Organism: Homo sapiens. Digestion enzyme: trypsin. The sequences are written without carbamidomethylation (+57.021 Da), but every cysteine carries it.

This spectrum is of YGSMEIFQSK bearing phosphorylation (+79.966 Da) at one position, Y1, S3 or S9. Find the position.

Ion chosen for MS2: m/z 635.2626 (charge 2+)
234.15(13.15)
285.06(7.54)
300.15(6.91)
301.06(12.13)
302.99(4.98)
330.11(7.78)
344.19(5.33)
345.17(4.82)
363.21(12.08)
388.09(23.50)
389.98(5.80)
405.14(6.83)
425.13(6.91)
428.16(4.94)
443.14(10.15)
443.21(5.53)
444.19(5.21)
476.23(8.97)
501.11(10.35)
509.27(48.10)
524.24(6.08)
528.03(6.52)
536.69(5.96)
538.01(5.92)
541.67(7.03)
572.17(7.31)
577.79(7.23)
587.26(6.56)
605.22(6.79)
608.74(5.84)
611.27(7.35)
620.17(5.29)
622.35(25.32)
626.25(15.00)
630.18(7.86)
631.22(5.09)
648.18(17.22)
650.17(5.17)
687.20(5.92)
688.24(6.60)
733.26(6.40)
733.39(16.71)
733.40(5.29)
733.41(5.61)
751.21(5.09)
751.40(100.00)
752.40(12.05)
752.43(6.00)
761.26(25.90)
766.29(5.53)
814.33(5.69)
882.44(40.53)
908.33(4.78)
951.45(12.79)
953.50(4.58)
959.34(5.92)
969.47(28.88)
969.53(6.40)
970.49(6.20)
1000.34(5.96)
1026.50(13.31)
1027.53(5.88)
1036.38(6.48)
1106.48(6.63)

The modification resides on Y1; written in full, Y[Phospho]GSMEIFQSK. Y1, not S3, is consistent with b2 at 301.06, y8 at 969.47 and y9 at 1026.50. For y4 at 509.27, y6 at 751.40 and y7 at 882.44, Y1 gives a match and placement on S9 gives none.

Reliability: confident, 99%
Peak annotations: y2 at 234.15, b2 at 301.06, y3-H2O at 344.19, y3-NH3 at 345.17, b3 at 388.09, internal GSME at 405.14, y8-H2O++ at 476.23, b4-H2O at 501.11, y4 at 509.27, a5 at 620.17, y5 at 622.35, prec-H2O++ at 626.25, b5 at 648.18, a6 at 733.26, y6-H2O at 733.39, y6 at 751.40, b6 at 761.26, y7 at 882.44, b7 at 908.33, y8-H2O at 951.45, y8 at 969.47, y9 at 1026.50, b8 at 1036.38